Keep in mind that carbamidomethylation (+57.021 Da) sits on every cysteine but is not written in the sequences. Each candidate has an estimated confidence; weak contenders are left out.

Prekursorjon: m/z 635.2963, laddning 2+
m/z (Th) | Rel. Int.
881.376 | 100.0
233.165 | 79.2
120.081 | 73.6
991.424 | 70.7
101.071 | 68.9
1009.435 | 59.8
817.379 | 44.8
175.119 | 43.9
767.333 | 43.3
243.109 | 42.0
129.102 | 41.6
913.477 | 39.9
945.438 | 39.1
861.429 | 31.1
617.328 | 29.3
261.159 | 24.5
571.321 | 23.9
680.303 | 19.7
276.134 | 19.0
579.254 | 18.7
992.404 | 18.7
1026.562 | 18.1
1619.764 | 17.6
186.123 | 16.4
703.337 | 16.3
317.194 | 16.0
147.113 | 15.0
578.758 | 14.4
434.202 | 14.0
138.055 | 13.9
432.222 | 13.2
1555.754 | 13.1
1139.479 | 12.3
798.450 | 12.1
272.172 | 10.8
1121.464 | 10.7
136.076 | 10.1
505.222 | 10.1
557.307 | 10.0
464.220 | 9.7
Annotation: 101.071 is Imm-Q | 120.081 is Imm-F | 175.119 is y(1) | 233.165 is a(2) | 243.109 is internal-QN | 261.159 is b(2) | 276.134 is internal-FQ | 317.194 is y(3) | 432.222 is y(4) | 505.222 is y(9)++ | 578.758 is y(10)++ | 579.254 is y(5) | 680.303 is y(6) | 703.337 is y(7)-CH4SO | 767.333 is y(7) | 817.379 is y(8)-CH4SO | 881.376 is y(8) | 945.438 is y(9)-CH4SO | 991.424 is y(9)-H2O | 992.404 is y(9)-NH3 | 1009.435 is y(9) | 1139.479 is y(10)-NH3
Proposed peptides:
* LFQNSTM(ox)DAAR (0.99)
Modifications: oxidation on M7
Mass error: -3.1 ppm
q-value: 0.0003

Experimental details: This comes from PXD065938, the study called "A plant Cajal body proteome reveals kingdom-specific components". Organism: Nicotiana benthamiana. Recorded for this sample: material: leaf nuclear fractions and isolated Cajal bodies; extract: fluorescence-activated sorted nuclei and particles, crosslink reversed; method: label-free, Orbitrap Exploris 480, top20 HCD; pooled peak list. Enzyme: trypsin. Where isotope peaks gave a fragment's charge, it was converted to its singly charged m/z.